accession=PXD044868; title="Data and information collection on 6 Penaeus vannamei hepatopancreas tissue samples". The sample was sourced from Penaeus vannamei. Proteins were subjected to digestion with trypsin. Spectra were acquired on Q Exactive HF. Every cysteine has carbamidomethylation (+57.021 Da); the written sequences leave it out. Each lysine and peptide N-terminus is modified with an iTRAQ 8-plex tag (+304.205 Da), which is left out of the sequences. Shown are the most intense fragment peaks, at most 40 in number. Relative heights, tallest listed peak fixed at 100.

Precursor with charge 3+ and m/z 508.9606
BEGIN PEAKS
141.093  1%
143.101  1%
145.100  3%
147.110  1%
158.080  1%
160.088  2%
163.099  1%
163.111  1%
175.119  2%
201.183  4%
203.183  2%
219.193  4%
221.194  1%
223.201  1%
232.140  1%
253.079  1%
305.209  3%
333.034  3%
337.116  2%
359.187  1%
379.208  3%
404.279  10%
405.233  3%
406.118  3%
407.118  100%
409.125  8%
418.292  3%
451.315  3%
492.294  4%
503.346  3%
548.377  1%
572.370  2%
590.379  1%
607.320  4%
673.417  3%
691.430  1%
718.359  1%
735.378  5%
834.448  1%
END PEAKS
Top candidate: VVSTVQDIFGR
Conf.: confident
Modifications: only the fixed ones; Elemental formula: C61[13C]7H113N18[15N]O20; Matched intensity: 22%; Cleavages seen: 10 of 10; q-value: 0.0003; Order taken from the database: none
What each peak is:
BEGIN PEAKS
141.093  1% ?
143.101  1% ?
145.100  3% ?
147.110  1% ?
158.080  1% ?
160.088  2% ?
163.099  1% ?
163.111  1% ?
175.119  2% y1
201.183  4% ?
203.183  2% ?
219.193  4% ?
221.194  1% ?
223.201  1% ?
232.140  1% y2
253.079  1% ?
305.209  3% ?
333.034  3% ?
337.116  2% ?
359.187  1% y6-H2O++
379.208  3% y3
404.279  10% b1
405.233  3% ?
406.118  3% ?
407.118  100% ?
409.125  8% ?
418.292  3% ?
451.315  3% ?
492.294  4% y4
503.346  3% b2
548.377  1% ?
572.370  2% b3-H2O
590.379  1% b3
607.320  4% y5
673.417  3% b4-H2O
691.430  1% b4
718.359  1% y6-NH3
735.378  5% y6
834.448  1% y7
END PEAKS